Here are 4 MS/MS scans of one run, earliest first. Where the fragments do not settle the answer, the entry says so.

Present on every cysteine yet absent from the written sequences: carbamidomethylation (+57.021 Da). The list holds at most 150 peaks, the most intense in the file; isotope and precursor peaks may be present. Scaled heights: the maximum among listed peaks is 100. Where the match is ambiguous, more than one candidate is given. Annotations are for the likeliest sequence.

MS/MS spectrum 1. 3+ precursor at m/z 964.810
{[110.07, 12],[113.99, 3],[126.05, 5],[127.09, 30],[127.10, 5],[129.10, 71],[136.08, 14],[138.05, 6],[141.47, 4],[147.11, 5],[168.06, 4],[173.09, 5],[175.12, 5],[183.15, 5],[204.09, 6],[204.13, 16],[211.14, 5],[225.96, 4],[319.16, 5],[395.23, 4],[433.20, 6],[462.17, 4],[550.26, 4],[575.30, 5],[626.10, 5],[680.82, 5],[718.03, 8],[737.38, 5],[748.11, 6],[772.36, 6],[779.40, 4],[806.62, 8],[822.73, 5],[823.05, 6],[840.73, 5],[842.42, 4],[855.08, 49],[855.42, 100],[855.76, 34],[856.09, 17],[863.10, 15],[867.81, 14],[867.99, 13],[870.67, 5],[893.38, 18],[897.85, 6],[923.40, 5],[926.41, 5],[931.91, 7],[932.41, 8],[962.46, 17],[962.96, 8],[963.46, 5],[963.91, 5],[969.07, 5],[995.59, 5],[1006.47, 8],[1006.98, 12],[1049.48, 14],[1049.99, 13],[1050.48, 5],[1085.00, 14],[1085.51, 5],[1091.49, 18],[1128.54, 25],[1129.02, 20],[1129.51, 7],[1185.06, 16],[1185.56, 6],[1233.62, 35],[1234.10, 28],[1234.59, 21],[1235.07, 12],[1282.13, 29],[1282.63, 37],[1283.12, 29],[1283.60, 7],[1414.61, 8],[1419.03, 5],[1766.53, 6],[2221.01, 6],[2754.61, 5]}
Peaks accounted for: y1 +R (175.12), y9++ (433.20), y11 +PE (1091.49), y18++ (962.46), y20++ +SS (1049.48), y21++ +A (1085.00), y22++ +S (1128.54), y23++ +L (1185.06), y24++ +P (1233.62), y25++ +P (1282.13), y25+++ (855.08), b15-NH3++ (779.40), a2 (173.09), y25+++ 13C (855.42), y18++ 13C (962.96), y18++ 13C2 (963.46), y20++ 13C (1049.99), y20++ 13C2 (1050.48), y21++ 13C (1085.51), y23++ 13C (1185.56), y25++ 13C (1282.63), y25++ 13C2 (1283.12)
Putative peptide: AEKPPLSASSPQQRPPEPETGESAGTSR as its M+1 isotope
Certainty: 90%
Next best: none found

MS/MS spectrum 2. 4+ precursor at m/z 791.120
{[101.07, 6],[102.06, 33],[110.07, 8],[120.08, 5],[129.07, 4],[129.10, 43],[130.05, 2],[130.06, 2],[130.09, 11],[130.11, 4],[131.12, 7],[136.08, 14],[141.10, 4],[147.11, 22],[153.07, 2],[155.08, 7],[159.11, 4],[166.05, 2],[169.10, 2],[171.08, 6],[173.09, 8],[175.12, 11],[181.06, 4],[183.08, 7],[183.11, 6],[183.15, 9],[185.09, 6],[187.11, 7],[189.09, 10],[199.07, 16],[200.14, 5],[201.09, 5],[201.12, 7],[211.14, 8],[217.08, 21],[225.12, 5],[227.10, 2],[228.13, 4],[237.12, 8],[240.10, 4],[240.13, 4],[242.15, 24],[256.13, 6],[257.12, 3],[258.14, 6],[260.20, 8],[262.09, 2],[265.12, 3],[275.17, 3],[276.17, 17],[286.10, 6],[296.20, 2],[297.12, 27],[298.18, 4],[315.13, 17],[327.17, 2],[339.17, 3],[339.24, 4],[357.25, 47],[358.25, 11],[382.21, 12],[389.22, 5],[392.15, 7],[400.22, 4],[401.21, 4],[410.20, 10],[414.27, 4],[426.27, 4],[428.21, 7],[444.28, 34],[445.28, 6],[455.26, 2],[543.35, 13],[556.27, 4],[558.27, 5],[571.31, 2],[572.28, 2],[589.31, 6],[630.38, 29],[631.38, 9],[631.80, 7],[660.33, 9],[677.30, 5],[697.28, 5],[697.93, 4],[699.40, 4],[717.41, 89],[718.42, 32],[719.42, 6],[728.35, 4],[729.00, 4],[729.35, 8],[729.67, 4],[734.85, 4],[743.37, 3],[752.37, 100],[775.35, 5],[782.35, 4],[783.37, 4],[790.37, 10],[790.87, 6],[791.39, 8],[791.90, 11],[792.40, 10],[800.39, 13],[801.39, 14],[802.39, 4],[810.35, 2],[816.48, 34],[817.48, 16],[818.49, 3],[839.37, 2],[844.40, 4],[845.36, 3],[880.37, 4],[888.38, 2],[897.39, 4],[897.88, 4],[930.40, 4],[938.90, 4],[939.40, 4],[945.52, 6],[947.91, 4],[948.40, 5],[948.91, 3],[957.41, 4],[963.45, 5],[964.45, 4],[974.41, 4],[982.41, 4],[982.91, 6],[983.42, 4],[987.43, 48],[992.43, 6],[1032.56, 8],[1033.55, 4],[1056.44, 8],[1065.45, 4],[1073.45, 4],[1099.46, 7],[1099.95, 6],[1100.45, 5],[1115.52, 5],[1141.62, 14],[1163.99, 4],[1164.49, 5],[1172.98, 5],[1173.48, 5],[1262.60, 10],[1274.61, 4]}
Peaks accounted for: y1 +K (147.11), y2 +L (260.20), y3 +P (357.25), y4 +S (444.28), y5 +V (543.35), y6 +S (630.38), y7 +S (717.41), y8 +V (816.48), y9 +E (945.52), y10 +S (1032.56), b2 +EA (201.09), b3 +N (315.13), b4 +L (428.21), b5 +Q (556.27), b21++ (1172.98), y1-H2O (129.10), y1-NH3 (130.09), y3-H2O (339.24), y4-H2O (426.27), y7-H2O (699.40), b2-H2O (183.08), b3-H2O (297.12), b4-H2O (410.20), b14-H2O++ (810.35), b16-H2O++ (897.39), b16-NH3++ (897.88), b17-H2O++ (947.91), b20-H2O++ (1099.46), b21-H2O++ (1163.99), a1 (102.06), a2 (173.09), a4 (400.22), p++++ (790.87), int(VS-CO) (159.11), int(VS-H2O) (169.10), int(ST-H2O) (171.08), int(PL-CO) (183.15), int(SP) (185.09), int(VS) (187.11), int(ST) (189.09), int(SE-H2O) (199.07), int(NL-CO) (200.14), int(PL) (211.14), int(SE) (217.08), int(NL) (228.13), int(EK-H2O) (240.13), int(LQ) (242.15), int(QQ) (257.12), int(EK) (258.14), int(SPL) (298.18), Q immonium (101.07), H immonium (110.07), y3 13C (358.25), y4 13C (445.28), y6 13C (631.38), y7 13C (718.42), y7 13C2 (719.42), y8 13C (817.48), y8 13C2 (818.49), b17-H2O++ 13C (948.40), b17-H2O++ 13C2 (948.91), y10 13C (1033.55), b20-H2O++ 13C (1099.95), b20-H2O++ 13C2 (1100.45), b21-H2O++ 13C (1164.49), b21++ 13C (1173.48)
Putative peptide: EANLQQNEEKNHSDSSTSESEVSSVSPLK as its M+1 isotope
Certainty: 75%
Next best: EANLQQNEEKN(+0.98)HSDSSTSESEVSSVSPLK (5%); EANLQQN(+0.98)EEKNHSDSSTSESEVSSVSPLK (5%)

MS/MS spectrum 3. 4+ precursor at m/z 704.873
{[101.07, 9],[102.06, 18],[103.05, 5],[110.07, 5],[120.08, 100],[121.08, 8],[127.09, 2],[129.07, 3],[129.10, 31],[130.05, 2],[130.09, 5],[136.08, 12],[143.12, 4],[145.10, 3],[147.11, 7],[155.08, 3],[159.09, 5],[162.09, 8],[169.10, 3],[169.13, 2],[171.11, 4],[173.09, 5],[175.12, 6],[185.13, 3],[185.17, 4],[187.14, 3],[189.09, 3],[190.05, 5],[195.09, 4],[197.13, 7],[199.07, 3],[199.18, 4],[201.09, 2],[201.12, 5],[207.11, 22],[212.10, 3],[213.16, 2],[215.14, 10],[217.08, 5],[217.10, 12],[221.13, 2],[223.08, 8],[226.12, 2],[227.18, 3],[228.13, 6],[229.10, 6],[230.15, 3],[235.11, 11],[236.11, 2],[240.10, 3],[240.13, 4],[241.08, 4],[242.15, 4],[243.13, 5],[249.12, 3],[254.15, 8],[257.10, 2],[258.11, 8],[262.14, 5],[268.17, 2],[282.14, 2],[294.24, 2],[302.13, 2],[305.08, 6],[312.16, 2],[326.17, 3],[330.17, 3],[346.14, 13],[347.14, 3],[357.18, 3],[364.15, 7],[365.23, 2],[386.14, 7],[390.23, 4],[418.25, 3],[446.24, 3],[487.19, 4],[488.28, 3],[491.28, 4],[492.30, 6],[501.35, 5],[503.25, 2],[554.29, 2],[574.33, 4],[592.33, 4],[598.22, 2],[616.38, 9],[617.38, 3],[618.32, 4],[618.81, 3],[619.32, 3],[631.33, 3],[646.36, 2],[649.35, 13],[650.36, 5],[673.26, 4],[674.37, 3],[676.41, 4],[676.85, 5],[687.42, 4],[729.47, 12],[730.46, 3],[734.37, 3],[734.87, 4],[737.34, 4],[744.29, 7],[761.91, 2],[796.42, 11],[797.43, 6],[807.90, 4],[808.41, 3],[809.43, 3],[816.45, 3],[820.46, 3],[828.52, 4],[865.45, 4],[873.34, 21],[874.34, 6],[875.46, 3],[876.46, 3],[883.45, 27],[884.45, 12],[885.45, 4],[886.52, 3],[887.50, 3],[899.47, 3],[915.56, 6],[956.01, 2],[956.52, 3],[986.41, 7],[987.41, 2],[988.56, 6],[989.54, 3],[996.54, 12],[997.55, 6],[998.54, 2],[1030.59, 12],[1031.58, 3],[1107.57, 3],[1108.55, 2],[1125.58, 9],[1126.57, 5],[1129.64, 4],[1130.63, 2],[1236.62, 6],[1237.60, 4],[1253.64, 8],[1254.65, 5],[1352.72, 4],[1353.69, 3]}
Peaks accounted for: y1 +K (147.11), y2 +D (262.14), y3 +K (390.23), y4 +T (491.28), y5 +T (592.33), y6 +G (649.35), y7 +F (796.42), y8 +S (883.45), y9 +I (996.54), y10 +E (1125.58), y11 +Q (1253.64), y12 +V (1352.72), y12++ (676.85), y14++ +GL (761.91), y17++ +GFA (899.47), y18++ +L (956.01), b2 +FS (235.11), b3 +E (364.15), y1-H2O (129.10), y1-NH3 (130.09), y8-H2O (865.45), y10-H2O (1107.57), y10-NH3 (1108.55), y10-H2O++ (554.29), y11-NH3 (1236.62), y11-H2O++ (618.32), y11-NH3++ (618.81), b2-H2O (217.10), b3-H2O (346.14), a2 (207.11), int(AG) (129.07), int(LG-CO) (143.12), int(TA-CO) (145.10), int(TA-H2O) (155.08), int(LG) (171.11), int(TA) (173.09), int(LV-CO) (185.17), int(LT-CO) (187.14), int(LT-H2O) (197.13), int(AE) (201.09), int(IS) (201.12), int(LV) (213.16), int(LT) (215.14), int(VQ) (228.13), int(TK) (230.15), int(QE-H2O) (240.10), int(AGL) (242.15), int(EL) (243.13), int(QE) (258.11), int(TAE) (302.13), int(SEL-H2O) (312.16), int(SEL) (330.17), int(VQE) (357.18), Q immonium (101.07), E immonium (102.06), F immonium (120.08), F immonium 13C (121.08), b2 13C (236.11), b3-H2O 13C (347.14), y11-NH3++ 13C (619.32), y6 13C (650.36), y7 13C (797.43), y8 13C (884.45), y8 13C2 (885.45), y18++ 13C (956.52), y9 13C (997.55), y9 13C2 (998.54), y10 13C (1126.57), y11 13C (1254.65)
Putative peptide: FSELTAEKLGFAGLVQEISFGTTKDK
Certainty: 99%
Next best: none found

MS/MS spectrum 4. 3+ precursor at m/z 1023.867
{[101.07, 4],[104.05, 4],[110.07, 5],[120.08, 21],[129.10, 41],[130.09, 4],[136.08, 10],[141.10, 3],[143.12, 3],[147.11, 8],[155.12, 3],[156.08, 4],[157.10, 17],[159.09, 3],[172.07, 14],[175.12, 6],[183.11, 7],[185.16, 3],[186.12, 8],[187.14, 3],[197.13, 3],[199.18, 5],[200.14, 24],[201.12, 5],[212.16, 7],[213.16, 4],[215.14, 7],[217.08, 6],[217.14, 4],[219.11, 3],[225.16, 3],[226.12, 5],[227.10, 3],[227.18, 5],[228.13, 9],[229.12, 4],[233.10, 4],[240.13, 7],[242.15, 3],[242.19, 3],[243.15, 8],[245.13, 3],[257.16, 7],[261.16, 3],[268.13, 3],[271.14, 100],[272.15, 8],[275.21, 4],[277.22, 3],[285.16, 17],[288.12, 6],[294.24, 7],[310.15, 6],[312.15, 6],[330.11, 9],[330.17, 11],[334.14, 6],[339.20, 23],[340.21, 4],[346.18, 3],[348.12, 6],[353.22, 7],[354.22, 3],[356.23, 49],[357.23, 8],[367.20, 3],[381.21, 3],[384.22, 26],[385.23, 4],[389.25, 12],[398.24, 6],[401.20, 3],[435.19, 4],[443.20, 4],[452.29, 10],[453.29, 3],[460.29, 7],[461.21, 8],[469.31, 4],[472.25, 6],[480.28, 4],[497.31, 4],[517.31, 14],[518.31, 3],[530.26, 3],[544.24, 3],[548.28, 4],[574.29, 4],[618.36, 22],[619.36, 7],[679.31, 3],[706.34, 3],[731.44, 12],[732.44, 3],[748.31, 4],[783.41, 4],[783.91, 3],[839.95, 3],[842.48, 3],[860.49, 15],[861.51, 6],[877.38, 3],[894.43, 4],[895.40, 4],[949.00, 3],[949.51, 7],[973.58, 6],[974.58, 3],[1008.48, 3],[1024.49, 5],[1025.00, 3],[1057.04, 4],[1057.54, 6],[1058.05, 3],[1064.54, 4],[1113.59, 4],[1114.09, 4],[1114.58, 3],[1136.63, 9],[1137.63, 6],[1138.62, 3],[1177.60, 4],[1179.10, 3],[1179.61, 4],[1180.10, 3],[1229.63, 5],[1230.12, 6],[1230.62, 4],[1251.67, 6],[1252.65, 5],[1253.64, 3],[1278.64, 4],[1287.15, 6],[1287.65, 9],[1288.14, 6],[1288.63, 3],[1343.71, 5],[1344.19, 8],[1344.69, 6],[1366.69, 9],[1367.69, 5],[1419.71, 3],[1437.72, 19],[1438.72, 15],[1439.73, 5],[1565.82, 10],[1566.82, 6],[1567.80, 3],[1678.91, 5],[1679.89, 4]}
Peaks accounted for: y1 +K (147.11), y2 +K (275.21), y4 +GG (389.25), y5 +A (460.29), y6 +G (517.31), y7 +T (618.36), y8 +I (731.44), y9 +E (860.49), y10 +I (973.58), y11 +Y (1136.63), y12 +D (1251.67), y13 +D (1366.69), y14 +A (1437.72), y15 +K (1565.82), y15++ (783.41), y16 +L (1678.91), y16++ (839.95), y18++ +AF (949.00), y20++ +TD (1057.04), y21++ +I (1113.59), y22++ +M (1179.10), y23++ +T (1229.63), y24++ +D (1287.15), b2 +VG (157.10), b3 +N (271.14), b4 +I (384.22), b5 +I (497.31), y1-NH3 (130.09), y9-H2O (842.48), y14-H2O (1419.71), y24-NH3++ (1278.64), b4-NH3 (367.20), b5-NH3 (480.28), a2 (129.10), a3 (243.15), a4 (356.23), a5 (469.31), int(GN) (172.07), int(GK) (186.12), int(IT-CO) (187.14), int(IT-H2O) (197.13), int(II-CO) (199.18), int(KA) (200.14), int(ID-CO) (201.12), int(IT) (215.14), int(DT) (217.08), int(MI-CO) (217.14), int(AF) (219.11), int(II) (227.18), int(NI) (228.13), int(ID) (229.12), int(TM) (233.10), int(LK) (242.19), int(MI) (245.13), int(FL) (261.16), int(GNI) (285.16), int(TDA) (288.12), int(IDT-H2O) (312.15), int(DTM-H2O) (330.11), int(IDT) (330.17), int(DAF) (334.14), int(TMI) (346.18), int(DTM) (348.12), int(GNII) (398.24), int(ITDA) (401.20), int(TDAF) (435.19), int(IDTM) (461.21), M immonium (104.05), F immonium (120.08), Y immonium (136.08), b3 13C (272.15), a4 13C (357.23), b4 13C (385.23), y6 13C (518.31), y7 13C (619.36), y8 13C (732.44), y15++ 13C (783.91), y18++ 13C (949.51), y10 13C (974.58), y20++ 13C (1057.54), y20++ 13C2 (1058.05), y21++ 13C (1114.09), y11 13C (1137.63), y22++ 13C (1179.61), y24++ 13C (1287.65), y13 13C (1367.69), y14 13C (1438.72), y14 13C2 (1439.73), y15 13C (1566.82)
Putative peptide: VGNIIDTMITDAFLKADDYIEITGAGGKK
Certainty: 99%
Next best: none found

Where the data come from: The sample is from Homo sapiens. Recorded for this sample: material: peripheral blood mononuclear cells; treatment: inflammatory stimulation; extract: cytoplasmic protein fraction; method: Q Exactive, shotgun LC-MS/MS. enzyme=trypsin. Fragmentation method: HCD.